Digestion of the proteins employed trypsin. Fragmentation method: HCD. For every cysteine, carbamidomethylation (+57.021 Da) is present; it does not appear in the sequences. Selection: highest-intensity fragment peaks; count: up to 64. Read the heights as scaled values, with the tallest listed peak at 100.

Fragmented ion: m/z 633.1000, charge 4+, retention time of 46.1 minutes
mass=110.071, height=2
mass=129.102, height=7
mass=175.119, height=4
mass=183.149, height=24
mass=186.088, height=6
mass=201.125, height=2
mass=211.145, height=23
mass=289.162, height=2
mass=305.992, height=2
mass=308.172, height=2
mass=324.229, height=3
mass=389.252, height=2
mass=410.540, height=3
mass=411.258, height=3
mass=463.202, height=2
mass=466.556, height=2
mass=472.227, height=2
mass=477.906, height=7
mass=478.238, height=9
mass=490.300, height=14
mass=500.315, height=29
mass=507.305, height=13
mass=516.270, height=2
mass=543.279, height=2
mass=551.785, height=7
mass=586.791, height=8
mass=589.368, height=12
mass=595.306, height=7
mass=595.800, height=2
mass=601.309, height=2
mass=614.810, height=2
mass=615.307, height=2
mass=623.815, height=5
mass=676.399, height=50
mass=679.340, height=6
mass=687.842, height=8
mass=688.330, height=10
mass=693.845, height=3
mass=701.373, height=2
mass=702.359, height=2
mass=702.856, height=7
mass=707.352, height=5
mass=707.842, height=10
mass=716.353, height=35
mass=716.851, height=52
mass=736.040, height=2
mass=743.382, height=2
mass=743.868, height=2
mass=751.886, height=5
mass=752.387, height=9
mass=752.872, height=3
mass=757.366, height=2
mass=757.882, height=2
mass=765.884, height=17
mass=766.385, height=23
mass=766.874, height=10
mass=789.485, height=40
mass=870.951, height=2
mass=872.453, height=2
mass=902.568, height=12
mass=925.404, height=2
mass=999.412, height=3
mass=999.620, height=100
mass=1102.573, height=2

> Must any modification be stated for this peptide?
No, nothing to report.

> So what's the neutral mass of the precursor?
In daltons, 2528.371, from (m/z − 1.00728) × 4.

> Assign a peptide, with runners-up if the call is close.
KAGLHPPDSQASGQGVPLISVTTLR, probability 0.99

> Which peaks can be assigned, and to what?
imm. H (110.07); y1 (175.12); internal-PL-CO (183.15); internal-GQ (186.09); internal-IS (201.13); internal-PL (211.15); internal-GLH (308.17); internal-PLI (324.23); y3 (389.25); internal-PLIS (411.26); b15+++ (477.91); b15+++ iso1 (478.24); y4 (490.30); y9++ (500.32); b5 (507.31); b10++ (516.27); b17+++ (543.28); b11++ (551.79); b12-NH3++ (586.79); y5 (589.37); b12++ (595.31); b13-H2O++ (614.81); b13-NH3++ (615.31); b13++ (623.82); y6 (676.40); b14++ (687.84); b15-H2O++ (707.35); b15-NH3++ (707.84); b15++ (716.35); b15++ iso1 (716.85); b16-NH3++ (757.37); b16++ (765.88); b16++ iso1 (766.39); y7 (789.49); b18++ (870.95); y8 (902.57); y9 (999.62); b11 (1102.57)